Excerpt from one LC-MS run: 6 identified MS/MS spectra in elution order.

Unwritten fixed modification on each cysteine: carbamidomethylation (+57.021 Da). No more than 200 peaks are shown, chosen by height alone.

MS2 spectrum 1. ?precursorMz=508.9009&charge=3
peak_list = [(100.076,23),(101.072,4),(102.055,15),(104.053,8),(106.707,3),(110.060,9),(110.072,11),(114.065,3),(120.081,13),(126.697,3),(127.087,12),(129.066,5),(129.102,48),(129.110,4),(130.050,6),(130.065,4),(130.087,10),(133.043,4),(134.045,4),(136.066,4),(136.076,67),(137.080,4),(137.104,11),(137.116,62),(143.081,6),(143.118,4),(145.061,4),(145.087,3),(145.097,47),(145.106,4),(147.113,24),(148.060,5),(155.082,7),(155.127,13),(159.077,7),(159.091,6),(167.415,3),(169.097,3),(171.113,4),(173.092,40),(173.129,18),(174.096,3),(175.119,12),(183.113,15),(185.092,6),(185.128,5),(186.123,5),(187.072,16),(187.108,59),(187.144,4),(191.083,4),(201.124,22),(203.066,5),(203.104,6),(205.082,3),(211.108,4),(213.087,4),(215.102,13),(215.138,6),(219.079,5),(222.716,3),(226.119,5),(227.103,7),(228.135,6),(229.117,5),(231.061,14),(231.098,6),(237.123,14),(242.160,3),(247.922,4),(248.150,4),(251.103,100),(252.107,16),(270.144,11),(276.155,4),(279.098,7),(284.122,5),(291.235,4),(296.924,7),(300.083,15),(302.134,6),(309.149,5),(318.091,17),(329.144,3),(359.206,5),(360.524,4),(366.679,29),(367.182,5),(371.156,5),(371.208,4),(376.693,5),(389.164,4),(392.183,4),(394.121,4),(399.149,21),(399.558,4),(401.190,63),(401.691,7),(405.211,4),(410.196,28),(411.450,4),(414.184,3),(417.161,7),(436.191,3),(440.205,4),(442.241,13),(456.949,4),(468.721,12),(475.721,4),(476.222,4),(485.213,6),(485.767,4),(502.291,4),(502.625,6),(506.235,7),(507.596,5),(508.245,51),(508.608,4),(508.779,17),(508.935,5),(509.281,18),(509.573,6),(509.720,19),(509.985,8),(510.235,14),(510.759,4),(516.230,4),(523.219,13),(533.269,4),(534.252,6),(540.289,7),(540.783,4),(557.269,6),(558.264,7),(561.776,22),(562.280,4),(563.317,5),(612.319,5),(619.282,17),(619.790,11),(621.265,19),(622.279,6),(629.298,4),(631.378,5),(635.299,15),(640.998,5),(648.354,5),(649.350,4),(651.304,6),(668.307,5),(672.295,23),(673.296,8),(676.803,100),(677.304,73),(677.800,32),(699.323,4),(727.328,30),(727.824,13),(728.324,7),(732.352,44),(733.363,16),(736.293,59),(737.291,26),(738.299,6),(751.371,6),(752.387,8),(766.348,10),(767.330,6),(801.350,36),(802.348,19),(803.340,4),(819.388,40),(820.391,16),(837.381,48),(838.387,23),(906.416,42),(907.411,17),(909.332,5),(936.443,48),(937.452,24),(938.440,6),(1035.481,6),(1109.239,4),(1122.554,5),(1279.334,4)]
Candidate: ATN(deam)DSVVADKSCEK (0.99)
Modified residues: deamidation on N3
Bond coverage: 12 of 13
Species: Homo sapiens
Order not fixed by the main ion series: S5-V6
What each peak is:
147.11: y1 +K
276.16: y2 +E
436.19: y3 +C
523.22: y4 +S
651.30: y5 +K
766.35: y6 +D
837.38: y7 +A
936.44: y8 +V
468.72: y8(2+)
1122.55: y10 +SV
561.78: y10(2+)
619.28: y11(2+) +D
676.80: y12(2+) +N(deam)
727.33: y13(2+) +T
173.09: b2 +AT
129.10: y1-18
130.09: y1-17
155.08: b2-18
145.10: a2
284.12: internal DSV-18
300.08: internal N(deam)DS-18
302.13: internal DSV
318.09: internal N(deam)DS
417.16: internal N(deam)DSV
102.06: Imm-E
133.04: Imm-C(cam)
174.10: b2 iso1
562.28: y10(2+) iso1
677.30: y12(2+) iso1
677.80: y12(2+) iso2
727.82: y13(2+) iso1
728.32: y13(2+) iso2
838.39: y7 iso1
937.45: y8 iso1

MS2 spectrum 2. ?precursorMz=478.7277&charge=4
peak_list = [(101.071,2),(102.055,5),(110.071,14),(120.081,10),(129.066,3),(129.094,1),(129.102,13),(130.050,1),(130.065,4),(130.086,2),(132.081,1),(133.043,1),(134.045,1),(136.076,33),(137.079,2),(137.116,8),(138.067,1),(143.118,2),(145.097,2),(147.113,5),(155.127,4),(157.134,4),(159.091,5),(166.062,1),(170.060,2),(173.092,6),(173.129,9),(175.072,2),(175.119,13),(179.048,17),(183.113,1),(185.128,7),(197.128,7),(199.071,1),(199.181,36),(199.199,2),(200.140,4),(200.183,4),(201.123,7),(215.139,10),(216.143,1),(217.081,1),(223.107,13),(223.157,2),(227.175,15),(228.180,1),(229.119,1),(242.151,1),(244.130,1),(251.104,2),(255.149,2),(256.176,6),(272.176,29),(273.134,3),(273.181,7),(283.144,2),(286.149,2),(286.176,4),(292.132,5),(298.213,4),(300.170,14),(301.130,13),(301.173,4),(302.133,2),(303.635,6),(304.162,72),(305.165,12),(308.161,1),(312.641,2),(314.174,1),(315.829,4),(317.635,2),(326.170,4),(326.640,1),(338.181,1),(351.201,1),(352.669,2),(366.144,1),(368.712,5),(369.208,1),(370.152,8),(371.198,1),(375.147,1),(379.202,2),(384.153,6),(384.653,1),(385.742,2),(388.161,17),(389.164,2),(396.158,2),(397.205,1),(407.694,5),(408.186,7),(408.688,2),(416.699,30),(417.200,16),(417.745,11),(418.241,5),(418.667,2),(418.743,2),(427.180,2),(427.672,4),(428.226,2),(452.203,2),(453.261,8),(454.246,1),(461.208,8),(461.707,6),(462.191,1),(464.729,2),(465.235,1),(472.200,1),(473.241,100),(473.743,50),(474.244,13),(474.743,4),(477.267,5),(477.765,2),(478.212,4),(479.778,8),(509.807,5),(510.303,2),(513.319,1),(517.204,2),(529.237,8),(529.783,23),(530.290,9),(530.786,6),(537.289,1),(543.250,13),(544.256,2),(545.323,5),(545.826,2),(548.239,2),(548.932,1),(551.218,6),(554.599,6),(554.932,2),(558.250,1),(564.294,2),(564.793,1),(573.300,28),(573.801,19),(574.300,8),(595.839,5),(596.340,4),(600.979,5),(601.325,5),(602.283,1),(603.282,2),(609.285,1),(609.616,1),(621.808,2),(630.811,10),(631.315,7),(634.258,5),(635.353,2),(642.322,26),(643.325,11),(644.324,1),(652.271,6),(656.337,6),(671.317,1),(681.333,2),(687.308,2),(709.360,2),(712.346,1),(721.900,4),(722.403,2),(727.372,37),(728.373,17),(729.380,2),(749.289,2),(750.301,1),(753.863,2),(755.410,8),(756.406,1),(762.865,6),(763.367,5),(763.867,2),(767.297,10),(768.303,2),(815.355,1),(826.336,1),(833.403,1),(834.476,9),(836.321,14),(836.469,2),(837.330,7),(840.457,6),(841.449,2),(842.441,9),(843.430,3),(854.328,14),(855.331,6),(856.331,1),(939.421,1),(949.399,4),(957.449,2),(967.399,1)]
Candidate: SYHYTDSLLQREN(deam)ER (0.95)
Modified residues: deamidation on N13
Bond coverage: 11 of 14
Species: Homo sapiens
Order not fixed by the main ion series: S1-Y2, R11-N13
What each peak is:
175.12: y1 +R
304.16: y2 +E
352.67: y5(2+) +REN(deam)
416.70: y6(2+) +Q
473.24: y7(2+) +L
315.83: y7(3+)
529.78: y8(2+) +L
573.30: y9(2+) +S
630.81: y10(2+) +D
681.33: y11(2+) +T
762.87: y12(2+) +Y
554.60: y13(3+) +H
251.10: b2 +SY
388.16: b3 +H
551.22: b4 +Y
652.27: b5 +T
326.64: b5(2+)
767.30: b6 +D
384.15: b6(2+)
854.33: b7 +S
427.67: b7(2+)
286.15: y2-18
687.31: y5-17
815.36: y6-17
407.69: y6-18(2+)
408.19: y6-17(2+)
464.73: y7-17(2+)
564.29: y9-18(2+)
621.81: y10-18(2+)
753.86: y12-18(2+)
370.15: b3-18
634.26: b5-18
317.64: b5-18(2+)
749.29: b6-18
375.15: b6-18(2+)
836.32: b7-18
418.67: b7-18(2+)
949.40: b8-18
223.11: a2
826.34: a7
173.13: internal SL-28
183.11: internal SL-18
199.07: internal TD-18
199.18: internal LL-28
201.12: internal SL
217.08: internal TD
227.18: internal LL
242.15: internal LQ
273.13: internal YH-28
301.13: internal YH
417.20: internal TDSL
517.20: internal HYTD
529.24: internal QREN(deam)
101.07: Imm-Q
102.06: Imm-E
110.07: Imm-H
136.08: Imm-Y
137.08: Imm-Y iso1
200.18: internal LL-28 iso1
228.18: internal LL iso1
302.13: internal YH iso1
305.17: y2 iso1
384.65: b6(2+) iso1
389.16: b3 iso1
408.69: y6-17(2+) iso1
465.24: y7-17(2+) iso1
473.74: y7(2+) iso1
474.24: y7(2+) iso2
474.74: y7(2+) iso3
530.29: y8(2+) iso1
554.93: y13(3+) iso1
564.79: y9-18(2+) iso1
573.80: y9(2+) iso1
574.30: y9(2+) iso2
631.32: y10(2+) iso1
763.37: y12(2+) iso1
763.87: y12(2+) iso2
768.30: b6 iso1
837.33: b7-18 iso1
855.33: b7 iso1
856.33: b7 iso2

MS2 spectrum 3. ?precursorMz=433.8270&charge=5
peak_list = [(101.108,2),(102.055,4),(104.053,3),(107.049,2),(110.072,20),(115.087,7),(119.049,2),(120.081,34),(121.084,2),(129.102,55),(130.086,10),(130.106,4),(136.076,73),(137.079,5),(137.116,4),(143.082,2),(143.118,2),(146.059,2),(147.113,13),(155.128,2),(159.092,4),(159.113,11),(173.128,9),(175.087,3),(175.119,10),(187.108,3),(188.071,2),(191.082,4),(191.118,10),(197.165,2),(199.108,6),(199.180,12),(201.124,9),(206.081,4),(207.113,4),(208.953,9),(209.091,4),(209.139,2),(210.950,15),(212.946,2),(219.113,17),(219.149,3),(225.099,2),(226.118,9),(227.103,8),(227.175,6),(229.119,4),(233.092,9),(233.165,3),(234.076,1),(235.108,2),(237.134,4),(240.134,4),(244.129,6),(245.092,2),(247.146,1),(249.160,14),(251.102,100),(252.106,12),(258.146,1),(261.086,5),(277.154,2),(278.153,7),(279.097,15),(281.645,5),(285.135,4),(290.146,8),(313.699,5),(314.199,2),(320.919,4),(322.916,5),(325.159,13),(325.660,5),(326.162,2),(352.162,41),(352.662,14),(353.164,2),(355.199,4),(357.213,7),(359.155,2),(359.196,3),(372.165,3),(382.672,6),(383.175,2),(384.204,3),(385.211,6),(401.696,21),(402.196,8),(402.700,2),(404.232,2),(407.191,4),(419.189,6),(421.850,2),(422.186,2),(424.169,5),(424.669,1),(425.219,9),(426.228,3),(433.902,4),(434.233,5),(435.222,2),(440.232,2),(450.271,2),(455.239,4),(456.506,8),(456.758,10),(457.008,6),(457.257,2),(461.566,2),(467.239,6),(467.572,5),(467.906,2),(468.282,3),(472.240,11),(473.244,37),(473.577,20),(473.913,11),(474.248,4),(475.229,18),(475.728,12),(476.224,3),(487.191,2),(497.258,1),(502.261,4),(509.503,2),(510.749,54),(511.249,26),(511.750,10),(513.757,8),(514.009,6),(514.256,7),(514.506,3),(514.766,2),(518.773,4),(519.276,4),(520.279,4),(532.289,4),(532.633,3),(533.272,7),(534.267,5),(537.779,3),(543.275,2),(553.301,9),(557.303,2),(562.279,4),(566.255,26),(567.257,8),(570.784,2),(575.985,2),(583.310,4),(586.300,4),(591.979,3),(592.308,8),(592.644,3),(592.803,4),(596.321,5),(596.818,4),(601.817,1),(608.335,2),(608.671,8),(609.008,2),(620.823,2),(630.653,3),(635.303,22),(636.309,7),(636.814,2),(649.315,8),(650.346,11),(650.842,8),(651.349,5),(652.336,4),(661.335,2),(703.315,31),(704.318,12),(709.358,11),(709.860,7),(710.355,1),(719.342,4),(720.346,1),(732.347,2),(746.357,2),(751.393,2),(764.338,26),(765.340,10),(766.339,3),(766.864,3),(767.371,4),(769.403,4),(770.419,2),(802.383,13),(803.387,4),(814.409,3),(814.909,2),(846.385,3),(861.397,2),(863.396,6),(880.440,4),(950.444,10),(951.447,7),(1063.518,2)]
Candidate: LYDKIDPEKLSVN(deam)SHFMK (0.99)
Modified residues: deamidation on N13
Bond coverage: 15 of 17
Species: Homo sapiens
Order not fixed by the main ion series: L1-Y2, P7-E8
What each peak is:
147.11: y1 +K
278.15: y2 +M
425.22: y3 +F
562.28: y4 +H
281.65: y4(2+)
649.32: y5 +S
325.16: y5(2+)
764.34: y6 +N(deam)
382.67: y6(2+)
863.40: y7 +V
950.44: y8 +S
1063.52: y9 +L
596.32: y10(2+) +K
709.36: y12(2+) +PE
473.24: y12(3+)
766.86: y13(2+) +D
591.98: y15(3+) +KI
277.15: b2 +LY
520.28: b4 +DK
608.34: b10(2+)
129.10: y1-18
130.09: y1-17
846.39: y7-17
814.41: y14-18(2+)
502.26: b4-18
543.28: b9-17(2+)
249.16: a2
355.20: internal PEK
357.21: internal DKI
372.17: internal SHF
407.19: internal YDK
468.28: internal PEKL
472.24: internal DKID
487.19: internal N(deam)SHF
101.11: Imm-K
102.06: Imm-E
104.05: Imm-M
110.07: Imm-H
120.08: Imm-F
136.08: Imm-Y
121.08: Imm-F iso1
130.11: y1-18 iso1
137.08: Imm-Y iso1
325.66: y5(2+) iso1
326.16: y5(2+) iso2
383.18: y6(2+) iso1
473.58: y12(3+) iso1
473.91: y12(3+) iso2
474.25: y12(3+) iso3
596.82: y10(2+) iso1
709.86: y12(2+) iso1
710.36: y12(2+) iso2
765.34: y6 iso1
766.34: y6 iso2
767.37: y13(2+) iso1
814.91: y14-18(2+) iso1
951.45: y8 iso1

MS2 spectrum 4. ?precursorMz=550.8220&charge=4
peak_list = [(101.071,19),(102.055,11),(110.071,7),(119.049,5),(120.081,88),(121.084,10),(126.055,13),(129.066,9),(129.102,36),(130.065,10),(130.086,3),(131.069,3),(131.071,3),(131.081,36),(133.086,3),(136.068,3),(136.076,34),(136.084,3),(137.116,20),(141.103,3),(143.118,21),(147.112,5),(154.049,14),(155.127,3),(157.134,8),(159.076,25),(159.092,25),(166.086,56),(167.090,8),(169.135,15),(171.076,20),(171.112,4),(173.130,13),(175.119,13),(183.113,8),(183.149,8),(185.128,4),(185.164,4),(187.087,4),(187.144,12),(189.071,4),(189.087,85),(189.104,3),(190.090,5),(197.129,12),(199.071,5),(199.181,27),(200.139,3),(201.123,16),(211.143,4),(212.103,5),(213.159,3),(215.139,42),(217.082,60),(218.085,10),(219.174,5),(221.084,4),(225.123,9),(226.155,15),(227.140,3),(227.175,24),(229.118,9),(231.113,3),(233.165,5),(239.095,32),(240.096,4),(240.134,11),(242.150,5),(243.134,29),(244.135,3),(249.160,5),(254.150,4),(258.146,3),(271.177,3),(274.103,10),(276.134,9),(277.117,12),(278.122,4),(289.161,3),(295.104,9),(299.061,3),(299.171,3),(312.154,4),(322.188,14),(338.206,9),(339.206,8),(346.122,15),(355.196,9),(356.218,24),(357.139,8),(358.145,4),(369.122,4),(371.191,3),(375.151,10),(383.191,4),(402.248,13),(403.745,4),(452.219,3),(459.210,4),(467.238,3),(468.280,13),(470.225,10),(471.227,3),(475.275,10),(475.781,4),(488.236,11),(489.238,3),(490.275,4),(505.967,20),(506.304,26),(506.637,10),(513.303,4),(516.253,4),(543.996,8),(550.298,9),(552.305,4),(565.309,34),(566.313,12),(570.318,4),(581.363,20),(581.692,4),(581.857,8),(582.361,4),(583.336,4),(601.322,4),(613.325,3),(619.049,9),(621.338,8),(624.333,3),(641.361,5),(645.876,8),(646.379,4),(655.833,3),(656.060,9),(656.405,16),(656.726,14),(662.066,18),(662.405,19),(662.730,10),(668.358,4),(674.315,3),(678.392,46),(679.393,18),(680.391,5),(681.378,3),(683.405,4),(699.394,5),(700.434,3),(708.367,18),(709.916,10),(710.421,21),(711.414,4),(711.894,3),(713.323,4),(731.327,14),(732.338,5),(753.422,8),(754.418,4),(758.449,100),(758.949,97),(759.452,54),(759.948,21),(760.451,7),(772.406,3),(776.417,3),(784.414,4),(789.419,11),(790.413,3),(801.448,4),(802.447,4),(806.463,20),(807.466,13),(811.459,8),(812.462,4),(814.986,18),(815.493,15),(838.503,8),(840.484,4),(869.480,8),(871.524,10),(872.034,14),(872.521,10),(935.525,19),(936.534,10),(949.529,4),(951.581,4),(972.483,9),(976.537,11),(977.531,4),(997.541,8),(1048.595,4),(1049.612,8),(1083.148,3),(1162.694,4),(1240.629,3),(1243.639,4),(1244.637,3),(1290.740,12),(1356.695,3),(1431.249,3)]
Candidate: SEEILIPKEIIEKLYINR (0.99)
Modified residues: none
Bond coverage: 16 of 17
Species: Homo sapiens
Order not fixed by the main ion series: S1-E2
What each peak is:
175.12: y1 +R
289.16: y2 +N
402.25: y3 +I
565.31: y4 +Y
678.39: y5 +L
403.75: y6(2+) +K
935.53: y7 +E
1048.60: y8 +I
581.36: y9(2+) +I
1290.74: y10 +E
645.88: y10(2+)
709.92: y11(2+) +K
758.45: y12(2+) +P
505.97: y12(3+)
814.99: y13(2+) +I
871.52: y14(2+) +L
619.05: y15(3+) +I
662.07: y16(3+) +E
217.08: b2 +SE
346.12: b3 +E
459.21: b4 +I
806.46: y13-17(2+)
199.07: b2-18
753.42: b13-17(2+)
189.09: a2
338.21: internal EIL-18
355.20: internal PKE
356.22: internal EIL
468.28: internal IPKE
102.06: Imm-E
136.08: Imm-Y
190.09: a2 iso1
218.09: b2 iso1
506.30: y12(3+) iso1
506.64: y12(3+) iso2
566.31: y4 iso1
646.38: y10(2+) iso1
662.41: y16(3+) iso1
679.39: y5 iso1
680.39: y5 iso2
758.95: y12(2+) iso1
759.45: y12(2+) iso2
759.95: y12(2+) iso3
815.49: y13(2+) iso1
872.03: y14(2+) iso1
936.53: y7 iso1

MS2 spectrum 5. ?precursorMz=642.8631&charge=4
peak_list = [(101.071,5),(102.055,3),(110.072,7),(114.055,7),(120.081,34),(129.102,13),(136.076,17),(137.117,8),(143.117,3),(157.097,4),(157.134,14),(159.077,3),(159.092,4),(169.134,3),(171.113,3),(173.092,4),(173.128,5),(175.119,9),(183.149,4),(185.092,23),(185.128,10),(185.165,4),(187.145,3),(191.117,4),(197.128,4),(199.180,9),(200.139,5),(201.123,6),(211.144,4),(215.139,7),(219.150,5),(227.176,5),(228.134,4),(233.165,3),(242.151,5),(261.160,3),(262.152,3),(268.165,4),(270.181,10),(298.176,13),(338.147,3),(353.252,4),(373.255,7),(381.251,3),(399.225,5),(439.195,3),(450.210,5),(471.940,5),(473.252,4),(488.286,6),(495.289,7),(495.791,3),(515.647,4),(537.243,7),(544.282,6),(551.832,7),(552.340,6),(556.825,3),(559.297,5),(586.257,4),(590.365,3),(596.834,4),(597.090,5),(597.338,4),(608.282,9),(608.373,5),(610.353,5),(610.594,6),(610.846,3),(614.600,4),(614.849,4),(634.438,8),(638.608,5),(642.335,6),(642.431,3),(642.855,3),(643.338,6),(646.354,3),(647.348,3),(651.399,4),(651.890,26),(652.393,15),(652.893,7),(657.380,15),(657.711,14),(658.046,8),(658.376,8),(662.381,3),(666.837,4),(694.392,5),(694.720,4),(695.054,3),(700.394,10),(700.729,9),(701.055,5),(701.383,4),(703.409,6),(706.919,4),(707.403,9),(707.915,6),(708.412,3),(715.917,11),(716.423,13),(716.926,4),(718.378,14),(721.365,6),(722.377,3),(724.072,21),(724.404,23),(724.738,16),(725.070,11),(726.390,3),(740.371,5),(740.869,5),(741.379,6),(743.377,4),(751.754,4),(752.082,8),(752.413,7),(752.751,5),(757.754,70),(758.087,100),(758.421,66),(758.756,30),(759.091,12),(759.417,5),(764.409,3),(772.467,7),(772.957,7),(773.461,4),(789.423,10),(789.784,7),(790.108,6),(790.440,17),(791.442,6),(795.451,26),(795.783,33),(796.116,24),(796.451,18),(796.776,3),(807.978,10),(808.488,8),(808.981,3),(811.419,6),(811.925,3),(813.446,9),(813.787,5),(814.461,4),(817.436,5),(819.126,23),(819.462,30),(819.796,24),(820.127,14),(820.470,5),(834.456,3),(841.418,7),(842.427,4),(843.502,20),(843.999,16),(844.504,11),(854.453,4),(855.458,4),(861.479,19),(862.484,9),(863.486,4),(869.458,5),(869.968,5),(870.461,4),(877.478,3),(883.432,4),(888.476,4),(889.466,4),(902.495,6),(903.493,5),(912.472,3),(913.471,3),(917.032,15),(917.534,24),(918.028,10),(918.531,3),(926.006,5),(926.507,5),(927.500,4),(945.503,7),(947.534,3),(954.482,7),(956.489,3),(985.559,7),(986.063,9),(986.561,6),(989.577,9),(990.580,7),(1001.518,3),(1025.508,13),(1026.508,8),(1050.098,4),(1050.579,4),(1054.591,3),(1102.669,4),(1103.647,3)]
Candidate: (ac)-AALTAEHFAALQSLLKASSKDVVR (0.99)
Modified residues: acetylation on the N-terminus
Bond coverage: 21 of 23
Species: Homo sapiens
Order not fixed by the main ion series: S19-K20
What each peak is:
175.12: y1 +R
373.26: y3 +VV
488.29: y4 +D
703.41: y6 +SK
790.44: y7 +S
861.48: y8 +A
989.58: y9 +K
495.29: y9(2+)
1102.67: y10 +L
551.83: y10(2+)
608.37: y11(2+) +L
651.89: y12(2+) +S
715.92: y13(2+) +Q
772.47: y14(2+) +L
807.98: y15(2+) +A
843.50: y16(2+) +A
917.03: y17(2+) +F
985.56: y18(2+) +H
657.38: y18(3+)
1050.10: y19(2+) +E
700.39: y19(3+)
724.07: y20(3+) +A
757.75: y21(3+) +T
795.45: y22(3+) +L
819.13: y23(3+) +A
614.60: y23(4+)
114.06: b1 +(ac)-A
185.09: b2 +A
298.18: b3 +L
399.23: b4 +T
883.43: b8
954.48: b9 +A
1025.51: b10 +A
694.39: b20(3+)
706.92: y13-18(2+)
707.40: y13-17(2+)
157.10: a2
270.18: a3
638.61: precursor-17(4+)
642.86: precursor(4+)
157.13: internal AL-28
159.08: internal AS
173.09: internal TA
173.13: internal SL-28
185.13: internal AL
187.15: internal LT-28
197.13: internal LT-18
199.18: internal LL-28
200.14: internal KA
201.12: internal SL
215.14: internal LT
227.18: internal LL
242.15: internal LQ
338.15: internal AEH
439.20: internal TAEH
101.07: Imm-Q
102.06: Imm-E
110.07: Imm-H
120.08: Imm-F
495.79: y9(2+) iso1
614.85: y23(4+) iso1
652.39: y12(2+) iso1
652.89: y12(2+) iso2
657.71: y18(3+) iso1
658.05: y18(3+) iso2
658.38: y18(3+) iso3
694.72: b20(3+) iso1
695.05: b20(3+) iso2
700.73: y19(3+) iso1
716.42: y13(2+) iso1
716.93: y13(2+) iso2
724.40: y20(3+) iso1
724.74: y20(3+) iso2
725.07: y20(3+) iso3
758.09: y21(3+) iso1
758.42: y21(3+) iso2
758.76: y21(3+) iso3
791.44: y7 iso1
795.78: y22(3+) iso1
796.12: y22(3+) iso2
796.45: y22(3+) iso3
819.46: y23(3+) iso1
819.80: y23(3+) iso2
820.13: y23(3+) iso3
844.00: y16(2+) iso1
844.50: y16(2+) iso2
862.48: y8 iso1
863.49: y8 iso2
917.53: y17(2+) iso1
918.03: y17(2+) iso2
918.53: y17(2+) iso3
986.06: y18(2+) iso1
986.56: y18(2+) iso2
990.58: y9 iso1
1026.51: b10 iso1

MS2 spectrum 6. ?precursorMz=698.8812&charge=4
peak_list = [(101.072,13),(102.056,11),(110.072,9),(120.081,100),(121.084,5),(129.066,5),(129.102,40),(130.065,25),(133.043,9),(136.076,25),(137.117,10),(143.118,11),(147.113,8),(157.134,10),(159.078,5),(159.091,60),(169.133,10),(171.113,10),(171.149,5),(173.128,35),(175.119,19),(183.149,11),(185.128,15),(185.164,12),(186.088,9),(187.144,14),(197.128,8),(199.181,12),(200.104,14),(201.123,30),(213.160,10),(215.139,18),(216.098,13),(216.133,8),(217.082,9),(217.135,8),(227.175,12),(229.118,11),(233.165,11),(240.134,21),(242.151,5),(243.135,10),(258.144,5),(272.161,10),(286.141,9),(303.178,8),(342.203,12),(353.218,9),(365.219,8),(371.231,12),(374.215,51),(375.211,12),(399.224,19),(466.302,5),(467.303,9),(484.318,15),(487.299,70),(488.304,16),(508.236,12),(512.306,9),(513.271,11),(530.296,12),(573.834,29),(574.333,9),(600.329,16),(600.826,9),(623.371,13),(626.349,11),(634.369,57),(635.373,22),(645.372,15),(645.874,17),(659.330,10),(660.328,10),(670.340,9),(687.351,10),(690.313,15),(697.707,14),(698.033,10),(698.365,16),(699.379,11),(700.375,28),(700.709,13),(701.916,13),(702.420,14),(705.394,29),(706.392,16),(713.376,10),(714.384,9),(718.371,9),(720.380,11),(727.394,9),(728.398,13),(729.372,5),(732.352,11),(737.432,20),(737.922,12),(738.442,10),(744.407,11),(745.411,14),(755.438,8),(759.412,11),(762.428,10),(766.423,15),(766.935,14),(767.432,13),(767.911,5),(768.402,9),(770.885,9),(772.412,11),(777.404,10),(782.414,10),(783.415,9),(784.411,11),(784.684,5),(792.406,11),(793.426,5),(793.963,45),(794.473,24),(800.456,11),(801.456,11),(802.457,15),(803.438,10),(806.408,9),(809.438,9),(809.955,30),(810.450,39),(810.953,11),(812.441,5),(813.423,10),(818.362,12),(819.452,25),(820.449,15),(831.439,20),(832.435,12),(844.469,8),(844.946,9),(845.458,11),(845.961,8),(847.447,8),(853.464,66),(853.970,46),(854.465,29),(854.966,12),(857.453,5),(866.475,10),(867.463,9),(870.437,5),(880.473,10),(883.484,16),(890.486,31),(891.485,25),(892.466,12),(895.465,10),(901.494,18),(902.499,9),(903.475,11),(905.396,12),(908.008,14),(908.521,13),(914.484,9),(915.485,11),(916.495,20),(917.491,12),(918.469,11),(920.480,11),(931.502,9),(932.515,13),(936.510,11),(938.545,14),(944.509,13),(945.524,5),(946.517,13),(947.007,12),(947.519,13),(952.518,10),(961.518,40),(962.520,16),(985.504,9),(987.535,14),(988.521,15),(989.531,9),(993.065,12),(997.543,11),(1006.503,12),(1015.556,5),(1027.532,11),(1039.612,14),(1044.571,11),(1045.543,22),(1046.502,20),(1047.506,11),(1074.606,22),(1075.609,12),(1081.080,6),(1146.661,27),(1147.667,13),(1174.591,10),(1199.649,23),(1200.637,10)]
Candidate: EKILTTNTWSSELSKLAANAFLAQR (0.99)
Modified residues: none
Bond coverage: 20 of 24
Species: Homo sapiens
Order not fixed by the main ion series: E1-K2, T5-N7, S14-K15
What each peak is:
175.12: y1 +R
303.18: y2 +Q
374.22: y3 +A
487.30: y4 +L
634.37: y5 +F
705.39: y6 +A
819.45: y7 +N
890.49: y8 +A
961.52: y9 +A
1074.61: y10 +L
645.37: y12(2+) +SK
701.92: y13(2+) +L
766.42: y14(2+) +E
809.96: y15(2+) +S
853.46: y16(2+) +S
946.52: y17(2+) +W
258.14: b2 +EK
371.23: b3 +I
484.32: b4 +L
800.46: b7 +TTN
901.49: b8 +T
1174.59: b10 +WS
916.50: b16(2+)
987.54: b18(2+) +AA
1044.57: b19(2+) +N
720.38: b20(3+) +A
944.51: y9-17
844.47: y16-18(2+)
844.95: y16-17(2+)
988.52: y18-17(2+)
1045.54: y19-17(2+)
240.13: b2-18
353.22: b3-18
466.30: b4-18
883.48: b8-18
102.06: a1
931.50: precursor(3+)
157.13: internal LA-28
173.13: internal LS-28
185.13: internal LA
186.09: internal AN
187.14: internal LT-28
197.13: internal LT-18
199.18: internal IL-28
200.10: internal AQ
201.12: internal LS
215.14: internal LT
216.10: internal TN
216.13: internal SK
217.08: internal SE
227.18: internal IL
243.14: internal EL
101.07: Imm-Q
120.08: Imm-F
159.09: Imm-W
121.08: Imm-F iso1
488.30: y4 iso1
635.37: y5 iso1
645.87: y12(2+) iso1
702.42: y13(2+) iso1
706.39: y6 iso1
810.45: y15(2+) iso1
810.95: y15(2+) iso2
820.45: y7 iso1
853.97: y16(2+) iso1
854.47: y16(2+) iso2
854.97: y16(2+) iso3
891.49: y8 iso1
902.50: b8 iso1
962.52: y9 iso1
1075.61: y10 iso1

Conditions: Source species: Homo sapiens. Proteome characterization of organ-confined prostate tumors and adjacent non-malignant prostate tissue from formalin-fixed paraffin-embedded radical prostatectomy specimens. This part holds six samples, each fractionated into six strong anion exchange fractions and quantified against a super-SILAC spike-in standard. Conditions of this sample: material: prostate tissue, FFPE radical prostatectomy; extract: whole cell protein extract, FASP digest; method: super-SILAC spike-in, SAX fractionation, Q Exactive. Peptides were produced with trypsin as the protease. Dissociation method: HCD.